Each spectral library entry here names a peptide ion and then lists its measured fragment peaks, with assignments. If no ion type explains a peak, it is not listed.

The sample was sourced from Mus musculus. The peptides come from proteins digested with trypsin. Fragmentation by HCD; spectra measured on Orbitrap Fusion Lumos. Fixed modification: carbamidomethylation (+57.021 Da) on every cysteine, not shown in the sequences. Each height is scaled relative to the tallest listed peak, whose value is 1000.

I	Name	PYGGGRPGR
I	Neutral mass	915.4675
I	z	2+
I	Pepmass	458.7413
m/z  Rel. Int.  annotation
136.075  245  imm. Y
157.109  66  y1-H2O
175.118  292  y1
233.128  1000  a2
261.123  157  b2
312.167  67  y3-NH3
318.144  105  b3
328.683  245  y7(2+)
329.191  329  y3
410.213  369  y8(2+)
449.733  122  p-H2O(2+)
450.230  353  p-NH3(2+)
588.289  98  b6
599.341  83  y6
639.335  703  y7-NH3
656.360  591  y7
742.362  77  b8
802.399  472  y8-NH3
819.422  327  y8
//
Match confidence: confident, 98%